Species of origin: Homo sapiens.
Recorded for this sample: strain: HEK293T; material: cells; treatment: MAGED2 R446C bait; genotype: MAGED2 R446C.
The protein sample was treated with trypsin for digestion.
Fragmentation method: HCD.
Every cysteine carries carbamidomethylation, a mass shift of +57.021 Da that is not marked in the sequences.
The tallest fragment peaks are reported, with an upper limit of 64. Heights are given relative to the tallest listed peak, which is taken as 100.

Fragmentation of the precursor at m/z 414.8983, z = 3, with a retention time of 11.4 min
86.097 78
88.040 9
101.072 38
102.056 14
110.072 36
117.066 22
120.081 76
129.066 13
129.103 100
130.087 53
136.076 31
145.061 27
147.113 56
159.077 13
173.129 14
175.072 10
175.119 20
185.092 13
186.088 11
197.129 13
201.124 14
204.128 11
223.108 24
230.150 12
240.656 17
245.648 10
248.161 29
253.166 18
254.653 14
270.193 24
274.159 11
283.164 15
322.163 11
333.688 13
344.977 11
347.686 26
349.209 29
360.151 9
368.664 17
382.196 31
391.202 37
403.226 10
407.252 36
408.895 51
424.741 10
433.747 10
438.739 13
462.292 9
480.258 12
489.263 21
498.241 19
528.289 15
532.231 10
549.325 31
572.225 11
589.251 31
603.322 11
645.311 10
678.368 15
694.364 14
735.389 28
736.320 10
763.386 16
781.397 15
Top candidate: IRHTGESLTTK
Est. probability: 99%
Formula: C52H91N17O18
Theoretical neutral mass: 1241.6728 Da
Explained intensity: 62%
Backbone bonds with an ion: 9 of 10
Measured neutral mass: 1241.673 Da
Explained peaks:
* 86.10 = immonium L/I
* 102.06 = immonium E
* 110.07 = immonium H
* 129.10 = y1-H2O
* 130.09 = y1-NH3
* 147.11 = y1
* 159.08 = TG internal
* 173.13 = SL-CO internal
* 201.12 = SL internal
* 204.13 = b3++
* 230.15 = y2-H2O
* 245.65 = b4-H2O++
* 248.16 = y2
* 253.17 = b2-NH3
* 254.65 = b4++
* 270.19 = b2
* 274.16 = b5-H2O++
* 283.16 = b5++
* 347.69 = b6++
* 349.21 = y3
* 382.20 = b7-H2O++
* 391.20 = b7++
* 407.25 = b3
* 408.90 = p-H2O+++
* 438.74 = b8-H2O++
* 462.29 = y4
* 489.26 = b9-H2O++
* 549.33 = y5
* 678.37 = y6
* 694.36 = b6
* 735.39 = y7
* 763.39 = b7-H2O
* 781.40 = b7